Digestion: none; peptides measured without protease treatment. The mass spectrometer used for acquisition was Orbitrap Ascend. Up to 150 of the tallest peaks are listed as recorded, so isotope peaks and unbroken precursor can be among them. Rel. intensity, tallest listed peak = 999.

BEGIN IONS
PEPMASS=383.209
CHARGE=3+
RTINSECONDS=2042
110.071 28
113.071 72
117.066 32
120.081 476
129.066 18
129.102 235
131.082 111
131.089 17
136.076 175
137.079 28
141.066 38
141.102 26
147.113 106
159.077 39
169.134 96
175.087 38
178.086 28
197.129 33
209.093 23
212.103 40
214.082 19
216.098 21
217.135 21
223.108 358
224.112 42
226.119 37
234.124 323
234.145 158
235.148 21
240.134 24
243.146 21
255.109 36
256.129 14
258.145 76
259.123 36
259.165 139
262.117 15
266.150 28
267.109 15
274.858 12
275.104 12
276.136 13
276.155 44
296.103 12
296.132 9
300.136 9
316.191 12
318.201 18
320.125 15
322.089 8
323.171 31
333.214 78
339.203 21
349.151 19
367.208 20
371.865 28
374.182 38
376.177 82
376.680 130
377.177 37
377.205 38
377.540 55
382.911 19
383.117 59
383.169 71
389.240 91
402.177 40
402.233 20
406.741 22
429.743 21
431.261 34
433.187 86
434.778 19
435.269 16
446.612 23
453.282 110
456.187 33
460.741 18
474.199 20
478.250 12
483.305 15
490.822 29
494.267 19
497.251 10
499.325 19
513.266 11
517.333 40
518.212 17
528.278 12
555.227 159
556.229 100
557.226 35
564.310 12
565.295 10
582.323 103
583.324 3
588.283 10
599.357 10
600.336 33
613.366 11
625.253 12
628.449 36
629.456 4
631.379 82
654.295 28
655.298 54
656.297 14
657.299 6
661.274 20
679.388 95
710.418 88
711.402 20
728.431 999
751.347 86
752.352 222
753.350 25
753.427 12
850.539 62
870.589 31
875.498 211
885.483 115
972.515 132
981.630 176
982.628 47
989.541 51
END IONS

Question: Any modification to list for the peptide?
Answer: No modifications to list.

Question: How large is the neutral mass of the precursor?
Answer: It is 1146.605 Da, since (m/z − 1.00728) × 3 gives that value.

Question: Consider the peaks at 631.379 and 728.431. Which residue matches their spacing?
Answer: The observed gap, 97.052, agrees with the residue mass of proline (P), 97.053.

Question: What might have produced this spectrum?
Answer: GTNFPNKIEK, probability 99%

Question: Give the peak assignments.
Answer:
* 120.08 = Imm-F
* 129.10 = y1-H2O
* 131.08 = a2
* 141.07 = b2-H2O
* 147.11 = y1
* 159.08 = b2
* 255.11 = b3-H2O
* 258.15 = y2-H2O
* 276.16 = y2
* 316.19 = y5++
* 377.21 = parent-H2O+++
* 389.24 = y3
* 402.18 = b4-H2O
* 429.74 = y7-NH3++
* 453.28 = int PNKI
* 499.33 = y4-H2O
* 517.33 = y4
* 582.32 = int PNKIE
* 583.32 = int PNKIE isotope
* 613.37 = y5-H2O
* 631.38 = y5
* 710.42 = y6-H2O
* 711.40 = y6-NH3
* 728.43 = y6
* 875.50 = y7
* 972.52 = y8-NH3
* 989.54 = y8

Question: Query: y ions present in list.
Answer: y1, y2, y3, y4, y5, y6, y7 and y8.

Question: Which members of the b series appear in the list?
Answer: b2.